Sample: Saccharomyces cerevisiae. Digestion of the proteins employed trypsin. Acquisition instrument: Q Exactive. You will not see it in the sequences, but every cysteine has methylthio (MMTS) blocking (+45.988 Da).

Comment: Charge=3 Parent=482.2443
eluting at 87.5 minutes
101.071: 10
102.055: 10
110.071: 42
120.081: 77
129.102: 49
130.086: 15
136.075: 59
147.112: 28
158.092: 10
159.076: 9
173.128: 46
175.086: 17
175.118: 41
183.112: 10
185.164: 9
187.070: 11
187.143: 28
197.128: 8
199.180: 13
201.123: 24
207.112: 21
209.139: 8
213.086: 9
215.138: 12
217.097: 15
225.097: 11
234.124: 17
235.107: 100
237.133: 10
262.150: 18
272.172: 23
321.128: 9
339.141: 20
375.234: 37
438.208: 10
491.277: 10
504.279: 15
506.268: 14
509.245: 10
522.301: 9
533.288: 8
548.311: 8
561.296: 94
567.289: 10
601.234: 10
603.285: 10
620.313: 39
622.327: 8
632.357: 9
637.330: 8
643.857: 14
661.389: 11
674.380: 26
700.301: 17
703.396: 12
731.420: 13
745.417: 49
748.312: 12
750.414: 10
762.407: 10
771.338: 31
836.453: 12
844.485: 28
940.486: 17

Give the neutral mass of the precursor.
1443.711 Da, which is the difference m/z − 1.00728 multiplied by 3.

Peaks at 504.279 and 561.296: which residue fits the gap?
The spacing of 57.017 matches glycine (G), whose residue mass is 57.021.

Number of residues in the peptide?
13 residues long.

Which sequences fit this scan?
- DFNSHVAIGEISR (0.99)

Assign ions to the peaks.
102.055 E immonium | 110.071 H immonium | 120.081 F immonium | 158.092 y1-NH3 | 159.076 int. GE-CO | 173.128 int. IS-CO | 175.118 y1 | 183.112 int. IS-H2O | 187.070 int. GE | 201.123 int. IS | 209.139 int. HV-CO | 225.097 int. SH | 235.107 a2 | 237.133 int. HV | 262.150 y2 | 321.128 int. NSH-H2O | 339.141 int. NSH | 375.234 y3 | 438.208 int. NSHV | 491.277 y9(2+) | 504.279 y4 | 561.296 y5 | 601.234 b5 | 674.380 y6 | 700.301 b6 | 745.417 y7 | 771.338 b7 | 844.485 y8

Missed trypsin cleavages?
No, none.

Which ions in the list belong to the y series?
y1, y2, y3, y4, y5, y6, y7, y8 and y9.